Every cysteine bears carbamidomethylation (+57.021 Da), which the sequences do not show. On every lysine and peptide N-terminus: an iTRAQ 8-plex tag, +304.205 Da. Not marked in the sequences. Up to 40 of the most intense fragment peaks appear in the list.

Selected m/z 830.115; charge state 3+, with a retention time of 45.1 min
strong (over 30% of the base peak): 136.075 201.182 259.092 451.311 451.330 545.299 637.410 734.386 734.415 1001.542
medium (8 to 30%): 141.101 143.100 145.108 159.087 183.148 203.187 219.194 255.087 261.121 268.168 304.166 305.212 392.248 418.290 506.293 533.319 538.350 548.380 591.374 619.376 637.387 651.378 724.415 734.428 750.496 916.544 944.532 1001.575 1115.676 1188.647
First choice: RN[+0.9840]GQTLNVLVSYDANSK
Conf.: 0.20
Lower-ranked matches: RNGQTLN[+0.9840]VLVSYDANSK (0.05); none of these (0.75)
The site of the modification is ambiguous.
Observed mass: 2487.323 Da
Assigned peaks for the first candidate:
- Imm-Y, 136.075
- cleaved tag, 305.212
- y1, 451.311
- y2, 538.350
- b7^2+, 545.299
- b9^2+, 651.378
- b8, 1188.647

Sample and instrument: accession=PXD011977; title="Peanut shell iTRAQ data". Taxonomy: Arachis hypogaea. Experimental condition: run type: fraction series; material: shell; extract: high-pH reversed-phase peptide fraction; itraq channels: mixed treatment conditions. Protein digestion was performed with trypsin. Data were collected on TripleTOF 5600.